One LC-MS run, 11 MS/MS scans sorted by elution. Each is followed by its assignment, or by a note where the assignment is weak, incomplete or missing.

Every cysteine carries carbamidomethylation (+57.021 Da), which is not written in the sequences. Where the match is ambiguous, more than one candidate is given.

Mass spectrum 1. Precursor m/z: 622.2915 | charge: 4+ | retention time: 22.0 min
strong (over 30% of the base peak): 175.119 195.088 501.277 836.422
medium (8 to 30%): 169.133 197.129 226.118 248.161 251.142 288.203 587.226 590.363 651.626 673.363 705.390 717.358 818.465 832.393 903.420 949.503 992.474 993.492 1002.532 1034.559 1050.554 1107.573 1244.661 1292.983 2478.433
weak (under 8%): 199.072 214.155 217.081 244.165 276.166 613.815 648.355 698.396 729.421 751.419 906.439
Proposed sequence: HNGYDPCNMKHPTDLDSSKIR as its M+1 isotope - 0.90
Monoisotopic mass: 2484.1274 Da; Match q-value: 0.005
Peak annotations: 175.119 (y(1)), 590.363 (y(5)), 818.465 (y(7)), 587.226 (b(5)), 288.203 (y(2)), 705.390 (y(6)), 1034.559 (y(9))

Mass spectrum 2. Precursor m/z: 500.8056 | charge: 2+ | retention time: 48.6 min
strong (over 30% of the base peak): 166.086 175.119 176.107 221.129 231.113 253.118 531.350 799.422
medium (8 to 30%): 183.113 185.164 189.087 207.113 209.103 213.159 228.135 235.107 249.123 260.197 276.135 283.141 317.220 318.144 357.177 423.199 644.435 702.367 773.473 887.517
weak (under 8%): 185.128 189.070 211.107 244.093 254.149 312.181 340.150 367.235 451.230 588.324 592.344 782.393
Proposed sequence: INELGLTLK - 0.90
Monoisotopic mass: 999.5964 Da; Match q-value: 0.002; Termini: one end was not made by the enzyme
Peak annotations: 531.350 (y(5)), 644.435 (y(6)), 260.197 (y(2)), 228.135 (b(2)), 773.473 (y(7)), 887.517 (y(8)), 357.177 (b(3)), 340.150 (b(3)-NH3), 211.107 (b(2)-NH3)

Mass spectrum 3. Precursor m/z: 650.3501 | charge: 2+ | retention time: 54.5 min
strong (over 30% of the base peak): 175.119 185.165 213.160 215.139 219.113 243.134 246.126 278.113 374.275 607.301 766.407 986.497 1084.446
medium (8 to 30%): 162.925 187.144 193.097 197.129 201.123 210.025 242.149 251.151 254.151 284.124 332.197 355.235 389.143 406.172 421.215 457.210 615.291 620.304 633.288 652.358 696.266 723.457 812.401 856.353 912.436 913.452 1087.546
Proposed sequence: VLTGYGGYDKVK - 0.65
Peak annotations: 766.407 (y(7)), 185.165 (a(2)), 278.113 (internal-GYG), 986.497 (y(9)), 374.275 (y(3)), 213.160 (b(2)), 1087.546 (y(10)), 912.436 (y(8)-NH3), 652.358 (y(5))

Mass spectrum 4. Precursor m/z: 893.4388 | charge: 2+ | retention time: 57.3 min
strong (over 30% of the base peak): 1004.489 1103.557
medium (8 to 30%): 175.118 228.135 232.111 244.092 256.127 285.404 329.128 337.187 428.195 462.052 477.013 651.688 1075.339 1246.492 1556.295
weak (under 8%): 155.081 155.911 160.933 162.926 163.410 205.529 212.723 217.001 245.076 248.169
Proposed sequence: PGTPACVVSLCGNQAVR - 0.90
Monoisotopic mass: 1784.8662 Da; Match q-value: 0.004; Termini: one end was not made by the enzyme
Peak annotations: 1004.489 (y(9)), 1103.557 (y(10)), 329.128 (internal-PAC), 428.195 (internal-PACV), 256.127 (b(3)), 175.118 (y(1)), 228.135 (a(3)), 155.081 (b(2))

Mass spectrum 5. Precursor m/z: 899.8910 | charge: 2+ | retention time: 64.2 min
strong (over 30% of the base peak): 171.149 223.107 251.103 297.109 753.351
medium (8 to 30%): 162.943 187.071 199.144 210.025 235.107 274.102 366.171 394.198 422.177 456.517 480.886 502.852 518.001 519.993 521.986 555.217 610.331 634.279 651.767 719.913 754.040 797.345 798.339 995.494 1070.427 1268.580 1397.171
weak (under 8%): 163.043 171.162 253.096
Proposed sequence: VVSTGGHDLESGEFSYD - 0.90
Monoisotopic mass: 1797.7693 Da; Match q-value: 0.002; Termini: one end was not made by the enzyme
Peak annotations: 171.149 (a(2)), 753.351 (b(8)), 297.109 (y(2)), 995.494 (b(10)), 1268.580 (b(13)), 199.144 (b(2)), 274.102 (internal-ESG)

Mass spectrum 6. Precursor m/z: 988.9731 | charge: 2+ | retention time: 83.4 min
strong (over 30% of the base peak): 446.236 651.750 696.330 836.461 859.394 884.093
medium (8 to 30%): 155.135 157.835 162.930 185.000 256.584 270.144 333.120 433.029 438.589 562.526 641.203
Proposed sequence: LSSVGGAIM[+15.9949]QSAYSYPSSR - 0.60
Peak annotations: 446.236 (y(4)), 696.330 (y(6)), 859.394 (y(7)), 270.144 (b(3)-H2O)

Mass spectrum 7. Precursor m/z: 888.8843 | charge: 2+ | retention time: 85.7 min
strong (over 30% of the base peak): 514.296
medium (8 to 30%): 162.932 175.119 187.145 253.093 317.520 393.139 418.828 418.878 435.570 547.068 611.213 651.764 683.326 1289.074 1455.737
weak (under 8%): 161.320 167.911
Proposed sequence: GWDHDYWSTDPLER - 0.60
Peak annotations: 514.296 (y(4)), 175.119 (y(1)), 611.213 (b(5))

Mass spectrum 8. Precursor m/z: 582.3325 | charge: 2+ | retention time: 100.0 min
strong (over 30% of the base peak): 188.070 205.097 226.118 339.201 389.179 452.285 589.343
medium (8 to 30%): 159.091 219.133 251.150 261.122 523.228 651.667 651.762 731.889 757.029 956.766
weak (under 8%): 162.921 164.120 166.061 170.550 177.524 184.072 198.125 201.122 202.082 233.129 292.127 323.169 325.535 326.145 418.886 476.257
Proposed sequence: IHPQIIISGW - 0.75
Peak annotations: 205.097 (y(1)), 589.343 (b(5)), 251.150 (b(2)), 159.091 (Imm-W), 476.257 (b(4))

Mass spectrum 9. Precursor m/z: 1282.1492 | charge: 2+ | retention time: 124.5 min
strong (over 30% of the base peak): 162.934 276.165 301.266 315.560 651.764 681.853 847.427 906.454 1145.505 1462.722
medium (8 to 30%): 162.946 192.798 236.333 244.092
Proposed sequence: FLTALAQDGAINEEALTASELETR - 0.60
Peak annotations: 1462.722 (y(13)), 906.454 (y(8)), 276.165 (y(2)), 244.092 (internal-DGA)

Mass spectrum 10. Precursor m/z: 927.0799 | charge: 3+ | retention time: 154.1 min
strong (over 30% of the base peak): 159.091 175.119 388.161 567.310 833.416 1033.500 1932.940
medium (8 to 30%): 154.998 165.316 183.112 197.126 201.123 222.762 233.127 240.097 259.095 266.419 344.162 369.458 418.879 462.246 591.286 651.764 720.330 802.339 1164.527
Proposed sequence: SYHMVSNPYTWFTMEALEETWR as its M+1 isotope - 0.55; else SYHMVSN[+0.9840]PYTWFTMEALEETWR - 0.35
A deamidated peptide is hard to tell from a heavier isotope of the unmodified one.
Peak annotations (top candidate): 159.091 (Imm-W), 388.161 (b(3)), 175.119 (y(1)), 1033.500 (y(8)), 833.416 (y(6)), 462.246 (y(3)), 1164.527 (y(9)), 591.286 (y(4)), 720.330 (y(5))

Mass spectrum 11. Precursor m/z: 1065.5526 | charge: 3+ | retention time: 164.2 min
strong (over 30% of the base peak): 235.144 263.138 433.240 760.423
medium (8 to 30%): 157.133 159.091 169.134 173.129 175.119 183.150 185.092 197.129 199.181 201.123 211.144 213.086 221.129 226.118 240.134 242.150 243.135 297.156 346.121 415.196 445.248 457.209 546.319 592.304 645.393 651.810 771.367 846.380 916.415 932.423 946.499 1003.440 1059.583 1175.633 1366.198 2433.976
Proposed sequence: YVVTFSPLMDTKDDPQAIIIWDVLTGQK as its M+1 isotope - 0.90
Monoisotopic mass: 3192.6417 Da; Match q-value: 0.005
Peak annotations: 235.144 (a(2)), 263.138 (b(2)), 433.240 (y(4)), 760.423 (y(7)), 946.499 (y(8)), 1059.583 (y(9)), 546.319 (y(5)), 183.150 (internal-PL-CO), 201.123 (internal-VT), 226.118 (internal-PQ), 211.144 (internal-PL), 1366.198 (y(24)^2+), 297.156 (internal-PQA), 159.091 (Imm-W), 645.393 (y(6)), 173.129 (internal-VT-CO), 213.086 (internal-DP), 457.209 (internal-PLMD), 185.092 (internal-SP), 445.248 (b(4)-H2O), 415.196 (internal-IWD)

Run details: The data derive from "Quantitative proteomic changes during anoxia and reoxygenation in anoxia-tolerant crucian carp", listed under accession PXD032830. Sample details: organism: Carassius carassius. The enzyme used for digestion was trypsin. Spectra from Q Exactive.